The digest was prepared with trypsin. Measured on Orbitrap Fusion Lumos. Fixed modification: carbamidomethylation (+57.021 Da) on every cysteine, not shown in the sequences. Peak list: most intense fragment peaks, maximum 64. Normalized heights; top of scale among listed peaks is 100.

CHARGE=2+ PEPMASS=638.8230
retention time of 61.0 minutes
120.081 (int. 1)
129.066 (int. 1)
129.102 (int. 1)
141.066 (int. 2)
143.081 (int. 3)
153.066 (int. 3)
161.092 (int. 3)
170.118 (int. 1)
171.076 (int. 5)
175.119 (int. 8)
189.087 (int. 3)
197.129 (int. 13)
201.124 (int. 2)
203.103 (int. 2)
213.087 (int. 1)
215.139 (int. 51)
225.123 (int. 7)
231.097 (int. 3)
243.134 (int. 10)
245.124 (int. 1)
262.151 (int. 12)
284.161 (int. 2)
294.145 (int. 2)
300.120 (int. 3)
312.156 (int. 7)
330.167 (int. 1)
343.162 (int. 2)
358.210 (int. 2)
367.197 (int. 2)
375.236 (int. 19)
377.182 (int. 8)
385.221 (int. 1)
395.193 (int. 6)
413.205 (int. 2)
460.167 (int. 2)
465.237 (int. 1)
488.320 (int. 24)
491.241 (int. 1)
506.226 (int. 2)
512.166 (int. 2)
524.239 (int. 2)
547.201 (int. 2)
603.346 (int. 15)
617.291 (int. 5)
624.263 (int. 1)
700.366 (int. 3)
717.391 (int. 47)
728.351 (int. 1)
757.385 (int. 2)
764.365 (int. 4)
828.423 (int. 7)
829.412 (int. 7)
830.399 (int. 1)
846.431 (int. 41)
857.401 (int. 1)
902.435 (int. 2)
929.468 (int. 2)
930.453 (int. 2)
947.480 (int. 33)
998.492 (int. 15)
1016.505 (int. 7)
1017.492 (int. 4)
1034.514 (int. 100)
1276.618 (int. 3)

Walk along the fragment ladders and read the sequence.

A precursor at m/z 638.8230 with charge 2+ means a neutral mass of 1275.631 Da.

The y-ion series, read from the C-terminus, with a start of 19.018 (water plus a proton):
y1 175.119: +156.101 = R
y2 262.151: +87.032 = S
y3 375.236: +113.085 = L/I
y4 488.320: +113.084 = L/I
y5 603.346: +115.026 = D
y6 717.391: +114.045 = N
y7 846.431: +129.040 = E
y8 947.480: +101.049 = T
y9 1034.514: +87.034 = S
What is left from the last y ion to MH+: 242.12 = possibly E + L/I, or K + N (order not shown)

The b ions, taken from the N-terminus, build up from a proton (1.007):
b2 243.134: +242.127 = possibly E + L/I, or K + N (order not shown)
b3 330.167: +87.033 = S

Sequence with mass gaps: [242.127 Da]STENDLLSR. L = Leu or Ile.

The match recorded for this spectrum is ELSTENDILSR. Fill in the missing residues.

EL weighs 242.127, for the gap of 242.127.
Its calculated mass is 1275.631 Da, and the precursor gives 1275.631.

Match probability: 0.99
Ion assignments:
ion	m/z
y9	1034.514
a2	215.139
y6	717.391
y7	846.431
y8	947.480
y4	488.320
y3	375.236
y5	603.346
y2	262.151
b2	243.134
y1	175.119
y7-H2O	828.423
y9-H2O	1016.505
b2-H2O	225.123
b3-H2O	312.156
y7-NH3	829.412
int(ST-H2O)	171.076
y9-NH3	1017.492
int(ST-CO)	161.092
y6-NH3	700.366
int(ST)	189.087
int(TE)	231.097
y8-NH3	930.453
y3-NH3	358.210
int(NDI)	343.162
int(TE-CO)	203.103
int(TEND)	460.167
b4-H2O	413.205
y8-H2O	929.468
int(LS)	201.124
int(TE-H2O)	213.087
y8-H2O 2+	465.237
b3	330.167
y2-NH3	245.124